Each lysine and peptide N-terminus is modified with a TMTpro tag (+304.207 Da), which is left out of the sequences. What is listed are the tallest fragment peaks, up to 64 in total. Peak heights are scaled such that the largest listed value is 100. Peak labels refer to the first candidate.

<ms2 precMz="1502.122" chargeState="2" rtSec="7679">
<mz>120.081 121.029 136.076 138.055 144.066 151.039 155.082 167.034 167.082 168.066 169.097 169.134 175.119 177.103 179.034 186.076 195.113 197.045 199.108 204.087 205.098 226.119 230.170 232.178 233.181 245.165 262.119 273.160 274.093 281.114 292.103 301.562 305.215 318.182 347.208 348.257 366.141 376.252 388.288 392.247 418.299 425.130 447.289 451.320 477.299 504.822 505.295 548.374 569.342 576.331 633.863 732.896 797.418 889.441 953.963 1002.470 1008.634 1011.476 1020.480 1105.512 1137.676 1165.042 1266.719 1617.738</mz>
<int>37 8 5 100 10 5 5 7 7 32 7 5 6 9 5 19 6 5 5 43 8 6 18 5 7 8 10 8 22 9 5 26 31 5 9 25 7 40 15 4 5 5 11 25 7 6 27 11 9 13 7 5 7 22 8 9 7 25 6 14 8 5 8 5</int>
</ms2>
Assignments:
| m/z | ion |
|---|---|
| 376.25 | b1 |
| 120.08 | Imm-F |
| 305.22 | tag ion |
| 505.30 | b2 |
| 348.26 | a1 |
| 576.33 | b3 |
| 262.12 | int(GFG) |
| 281.11 | y2 |
| 1137.68 | b5 |
| 1266.72 | b6 |
| 477.30 | a2 |
| 1008.63 | b4 |
| 318.18 | int(FGL) |
Rank 1: AEAKEES(+79.97)EES(+79.97)DEDMGFGLFD
Reliability: fairly high, 90%
Modified residues: phosphorylation on S7 and phosphorylation on S10
Formula: C109[13C]14H187N23[15N]4O53P2S
Monoisotopic mass: 3002.2315 Da
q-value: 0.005
Protein: Large ribosomal subunit protein uL10 (Rplp0, P14869)
Position in protein: 298-317
Taxon: Mus musculus
Measured neutral mass: 3002.229 Da
Order taken from the database: S7-L18, F19-D20

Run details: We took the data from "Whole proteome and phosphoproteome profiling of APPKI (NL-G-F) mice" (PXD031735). Sample origin: Mus musculus. The sample: material: brain. Enzyme: trypsin. Fragmentation was carried out by HCD, with Q Exactive HF as the instrument.